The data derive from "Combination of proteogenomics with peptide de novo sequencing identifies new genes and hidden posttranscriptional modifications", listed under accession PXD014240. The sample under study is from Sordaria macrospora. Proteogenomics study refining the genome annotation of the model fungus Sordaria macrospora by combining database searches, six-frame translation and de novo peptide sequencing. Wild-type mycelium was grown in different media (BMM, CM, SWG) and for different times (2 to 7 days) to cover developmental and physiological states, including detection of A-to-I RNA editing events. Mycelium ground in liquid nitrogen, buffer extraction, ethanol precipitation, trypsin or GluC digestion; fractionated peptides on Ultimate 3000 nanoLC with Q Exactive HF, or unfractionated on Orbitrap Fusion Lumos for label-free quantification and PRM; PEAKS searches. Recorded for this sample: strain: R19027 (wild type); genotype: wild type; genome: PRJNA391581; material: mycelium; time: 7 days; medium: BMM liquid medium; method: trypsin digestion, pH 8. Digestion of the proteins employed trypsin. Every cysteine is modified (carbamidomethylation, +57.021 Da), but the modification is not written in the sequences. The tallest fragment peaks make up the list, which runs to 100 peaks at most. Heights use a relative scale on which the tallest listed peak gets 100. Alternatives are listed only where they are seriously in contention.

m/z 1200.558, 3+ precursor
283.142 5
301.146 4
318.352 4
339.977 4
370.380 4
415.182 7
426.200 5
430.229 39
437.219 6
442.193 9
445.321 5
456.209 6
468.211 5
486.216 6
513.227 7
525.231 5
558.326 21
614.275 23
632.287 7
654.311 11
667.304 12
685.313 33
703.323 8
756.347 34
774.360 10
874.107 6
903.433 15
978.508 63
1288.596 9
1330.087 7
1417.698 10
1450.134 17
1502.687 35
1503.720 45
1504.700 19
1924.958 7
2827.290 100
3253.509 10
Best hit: AASATETAAPAPTSEAPAEQESDKAAQDTEDKPADK
Conf.: tentative
Neutral mass: 3598.652 Da
Marked peaks:
y(4) 430.23
y(5) 558.33
y(8) 903.43
y(12) 1288.60
b(4) 301.15
b(7) 632.29
b(8) 703.32
b(9) 774.36
b(4)-18 283.14
b(6)-18 513.23
b(7)-18 614.28
b(8)-18 685.31
b(9)-18 756.35
PTSE internal 415.18
PAEQ internal 426.20
PTSEA internal 486.22